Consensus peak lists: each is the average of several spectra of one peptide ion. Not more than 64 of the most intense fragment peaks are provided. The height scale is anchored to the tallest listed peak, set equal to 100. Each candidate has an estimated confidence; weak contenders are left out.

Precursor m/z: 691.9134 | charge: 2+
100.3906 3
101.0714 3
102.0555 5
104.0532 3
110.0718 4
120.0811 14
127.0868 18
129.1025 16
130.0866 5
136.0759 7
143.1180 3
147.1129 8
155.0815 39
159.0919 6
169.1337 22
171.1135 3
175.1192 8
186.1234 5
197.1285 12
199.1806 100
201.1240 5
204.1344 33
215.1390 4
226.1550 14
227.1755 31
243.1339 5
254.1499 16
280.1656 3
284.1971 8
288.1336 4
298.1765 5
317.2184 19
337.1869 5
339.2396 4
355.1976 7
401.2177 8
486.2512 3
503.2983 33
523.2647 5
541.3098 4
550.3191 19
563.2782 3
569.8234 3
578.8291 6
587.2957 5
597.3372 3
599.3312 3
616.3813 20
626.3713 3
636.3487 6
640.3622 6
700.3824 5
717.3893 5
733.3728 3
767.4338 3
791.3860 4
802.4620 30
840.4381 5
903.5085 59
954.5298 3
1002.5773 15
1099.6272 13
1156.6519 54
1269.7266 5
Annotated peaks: 147.1129: y1 | 204.1344: y2 | 317.2184: y3 | 503.2983: y4 | 616.3813: y5 | 802.4620: y6 | 903.5085: y7 | 1002.5773: y8 | 1099.6272: y9 | 550.3191: y9++ | 1156.6519: y10 | 578.8291: y10++ | 1269.7266: y11 | 227.1755: b2 | 284.1971: b3 | 129.1025: y1-H2O | 130.0866: y1-NH3 | 186.1234: y2-H2O | 541.3098: y9-H2O++ | 569.8234: y10-H2O++ | 626.3713: y11-H2O++ | 199.1806: a2 | 127.0868: int. GP-CO | 143.1180: int. LG-CO | 155.0815: int. GP | 169.1337: int. PV-CO | 171.1135: int. LG | 197.1285: int. PV | 201.1240: int. VT | 254.1499: int. GPV | 280.1656: int. PVT-H2O | 288.1336: int. TW | 298.1765: int. PVT | 355.1976: int. GPVT | 401.2177: int. TWL | 486.2512: int. WLW | 587.2957: int. TWLW | 597.3372: int. PVTWL | 599.3312: int. WLWL | 159.0919: W immonium
ID: LLGPVTWLWLGK
P(correct): 0.99
Mods: none
Molecular formula: C70H107N15O14
Calculated mass: 1381.8122 Da
Share of listed intensity explained: 84%
Bonds covered: 11 of 11

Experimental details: Sample origin: Escherichia coli. Precursors were fragmented using HCD.